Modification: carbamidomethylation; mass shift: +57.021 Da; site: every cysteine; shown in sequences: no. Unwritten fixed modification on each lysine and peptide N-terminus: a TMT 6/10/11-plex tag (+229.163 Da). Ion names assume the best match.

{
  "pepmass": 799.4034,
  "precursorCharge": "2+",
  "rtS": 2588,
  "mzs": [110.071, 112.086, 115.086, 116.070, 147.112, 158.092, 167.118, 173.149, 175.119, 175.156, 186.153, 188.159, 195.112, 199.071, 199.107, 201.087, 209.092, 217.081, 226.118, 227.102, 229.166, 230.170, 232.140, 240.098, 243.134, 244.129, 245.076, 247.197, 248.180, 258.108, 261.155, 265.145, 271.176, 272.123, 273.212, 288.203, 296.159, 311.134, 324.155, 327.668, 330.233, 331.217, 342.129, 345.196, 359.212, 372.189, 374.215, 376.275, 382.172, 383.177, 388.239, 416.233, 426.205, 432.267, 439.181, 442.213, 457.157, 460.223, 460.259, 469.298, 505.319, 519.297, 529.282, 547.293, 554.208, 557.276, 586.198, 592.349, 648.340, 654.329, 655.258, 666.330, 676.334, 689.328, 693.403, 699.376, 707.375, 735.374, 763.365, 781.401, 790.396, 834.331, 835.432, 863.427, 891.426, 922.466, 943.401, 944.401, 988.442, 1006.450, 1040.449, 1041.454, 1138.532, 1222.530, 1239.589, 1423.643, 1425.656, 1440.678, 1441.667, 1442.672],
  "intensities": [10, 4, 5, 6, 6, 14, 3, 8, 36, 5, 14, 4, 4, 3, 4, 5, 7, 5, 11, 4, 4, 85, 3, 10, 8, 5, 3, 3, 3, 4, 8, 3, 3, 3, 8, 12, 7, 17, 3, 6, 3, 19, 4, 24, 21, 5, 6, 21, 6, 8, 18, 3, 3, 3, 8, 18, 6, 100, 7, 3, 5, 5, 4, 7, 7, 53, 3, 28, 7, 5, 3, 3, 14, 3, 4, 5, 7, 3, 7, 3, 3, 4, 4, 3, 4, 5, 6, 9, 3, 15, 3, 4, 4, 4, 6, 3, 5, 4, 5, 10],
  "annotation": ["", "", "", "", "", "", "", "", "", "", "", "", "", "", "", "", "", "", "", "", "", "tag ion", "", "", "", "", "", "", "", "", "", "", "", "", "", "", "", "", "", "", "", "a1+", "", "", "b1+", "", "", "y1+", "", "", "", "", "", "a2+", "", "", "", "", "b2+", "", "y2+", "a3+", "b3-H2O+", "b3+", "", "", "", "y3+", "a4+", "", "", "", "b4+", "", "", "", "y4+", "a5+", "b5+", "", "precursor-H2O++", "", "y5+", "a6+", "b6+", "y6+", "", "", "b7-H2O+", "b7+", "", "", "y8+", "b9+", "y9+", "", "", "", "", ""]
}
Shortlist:
1. ETSESQDSEK	confident, 99%
Precursor error: +2.4 ppm; Bond coverage: 9 of 9; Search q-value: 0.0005; Protein: Small ribosomal subunit protein mS31 (MRPS31, Q92665); Species: Homo sapiens; Order not fixed by the main ion series: none

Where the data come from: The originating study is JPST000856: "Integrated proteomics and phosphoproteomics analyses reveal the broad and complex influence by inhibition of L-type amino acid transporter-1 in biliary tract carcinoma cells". Sample from Homo sapiens. Conditions of this sample: strain: KKU-055; material: biliary tract cancer cells; extract: whole proteome. Proteins were cut into peptides with trypsin. For these measurements the instrument was Q Exactive.